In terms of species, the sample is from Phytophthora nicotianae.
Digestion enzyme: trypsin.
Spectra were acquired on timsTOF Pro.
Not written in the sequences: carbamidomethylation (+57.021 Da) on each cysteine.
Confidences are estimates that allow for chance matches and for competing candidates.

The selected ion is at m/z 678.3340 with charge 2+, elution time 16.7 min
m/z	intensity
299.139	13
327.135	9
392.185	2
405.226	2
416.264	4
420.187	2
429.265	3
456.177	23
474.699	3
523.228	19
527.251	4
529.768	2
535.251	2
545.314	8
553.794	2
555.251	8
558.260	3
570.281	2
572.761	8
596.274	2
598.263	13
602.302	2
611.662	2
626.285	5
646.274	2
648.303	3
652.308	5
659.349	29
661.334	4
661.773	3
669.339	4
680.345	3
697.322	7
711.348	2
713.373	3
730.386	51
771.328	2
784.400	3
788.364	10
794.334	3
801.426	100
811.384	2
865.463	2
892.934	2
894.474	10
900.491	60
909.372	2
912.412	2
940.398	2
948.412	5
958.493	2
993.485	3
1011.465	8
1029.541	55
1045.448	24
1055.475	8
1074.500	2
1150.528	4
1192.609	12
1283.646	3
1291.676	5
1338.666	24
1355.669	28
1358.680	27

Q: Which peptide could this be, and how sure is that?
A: YYEVAANEAVAR
Match confidence: near certain

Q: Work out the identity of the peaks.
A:
a2 299.139
b2 327.135
internal YEV 392.185
y4 416.264
b3 456.177
a4 527.251
y5 545.314
b4 555.251
b5 626.285
y6 659.349
prec-H2O^2 669.339
b6 697.322
y7 730.386
y8-NH3 784.400
b7-NH3 794.334
y8 801.426
y9 900.491
a8 912.412
b8 940.398
y10 1029.541
y11 1192.609
prec 1355.669

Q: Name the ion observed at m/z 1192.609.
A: The annotation at m/z 1192.609 is y11, which stands for the last 11 residues (YEVAANEAVAR), charge 1+.